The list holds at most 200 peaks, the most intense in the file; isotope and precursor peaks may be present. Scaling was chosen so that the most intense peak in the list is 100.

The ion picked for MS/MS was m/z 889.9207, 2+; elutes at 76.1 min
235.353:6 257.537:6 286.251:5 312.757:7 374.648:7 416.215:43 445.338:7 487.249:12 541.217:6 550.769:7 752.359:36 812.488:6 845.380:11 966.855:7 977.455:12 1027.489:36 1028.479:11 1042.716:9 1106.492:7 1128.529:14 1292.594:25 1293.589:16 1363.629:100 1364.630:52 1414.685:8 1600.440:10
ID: SSGYQKTPQEWAPQTA
Assignment confidence: probable, 90%
Elemental formula: C78H115N21O27
Monoisotopic mass: 1777.8271 Da
Intensity explained: 76%
Cleavages seen: 6 of 15
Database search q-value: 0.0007
Protein: Torsin-1A-interacting protein 1 (TOR1AIP1, Q5JTV8)
Taxon: Homo sapiens
Neutral mass: 1777.827 Da
Stretches of unproven order: S1-K6, P8-Q9, P13-A16
Fragment annotation: 416.215 [y4], 487.249 [y5], 752.359 [b7], 977.455 [b9], 1027.489 [y9], 1106.492 [b10], 1128.529 [y10], 1292.594 [b11], 1293.589 [b11 13C], 1363.629 [b12], 1364.630 [b12 13C]

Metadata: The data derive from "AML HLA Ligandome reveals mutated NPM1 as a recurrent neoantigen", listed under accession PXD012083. The sample originates from Homo sapiens. Conditions of this sample: material: peripheral blood mononuclear cells; clinical group: acute myeloid leukemia; extract: HLA-bound peptides (immunoprecipitation). Protease: none. These are CID spectra.